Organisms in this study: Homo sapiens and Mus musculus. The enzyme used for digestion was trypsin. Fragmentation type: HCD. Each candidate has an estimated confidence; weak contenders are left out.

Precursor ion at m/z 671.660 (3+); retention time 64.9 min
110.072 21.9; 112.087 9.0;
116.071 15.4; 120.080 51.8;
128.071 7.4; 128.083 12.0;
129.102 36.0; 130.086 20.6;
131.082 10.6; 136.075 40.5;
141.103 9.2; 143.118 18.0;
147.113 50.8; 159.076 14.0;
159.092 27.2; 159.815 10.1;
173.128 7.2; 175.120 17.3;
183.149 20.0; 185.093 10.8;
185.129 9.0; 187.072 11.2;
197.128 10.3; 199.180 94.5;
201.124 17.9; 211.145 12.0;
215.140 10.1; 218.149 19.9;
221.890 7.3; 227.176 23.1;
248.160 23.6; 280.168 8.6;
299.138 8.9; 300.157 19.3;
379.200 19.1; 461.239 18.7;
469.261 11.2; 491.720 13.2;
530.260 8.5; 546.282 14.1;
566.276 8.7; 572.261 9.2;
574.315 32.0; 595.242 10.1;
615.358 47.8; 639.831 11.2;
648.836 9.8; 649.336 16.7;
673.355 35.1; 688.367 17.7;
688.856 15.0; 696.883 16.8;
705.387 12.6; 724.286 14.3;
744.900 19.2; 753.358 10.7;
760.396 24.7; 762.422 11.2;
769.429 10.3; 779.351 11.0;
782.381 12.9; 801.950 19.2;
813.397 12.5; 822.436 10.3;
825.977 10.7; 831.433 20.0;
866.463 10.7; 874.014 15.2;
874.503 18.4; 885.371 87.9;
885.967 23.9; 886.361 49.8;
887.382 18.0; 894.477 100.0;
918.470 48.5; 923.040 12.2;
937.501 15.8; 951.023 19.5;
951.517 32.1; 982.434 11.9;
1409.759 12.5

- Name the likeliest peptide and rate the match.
  #1 YYRESADPLSAWLQDAK: 0.99

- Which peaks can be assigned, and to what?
  y1+ 147.113
y2+ 218.149
y4+ 461.239
y5+ 574.315
y6+ 760.396
y7+ 831.433
y8+ 918.470
b7+ 885.371
b8+ 982.434
b8++ 491.720
y1-H2O+ 129.102
y1-NH3+ 130.086
y2-NH3+ 201.124
y12-H2O++ 648.836
y12-NH3++ 649.336
b4-NH3+ 595.242
a2+ 299.138
imm(R-NH3) 112.087
imm(Y) 136.075
imm(W) 159.092

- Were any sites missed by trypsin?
  The missed-cleavage count is 1, with no cut after R3.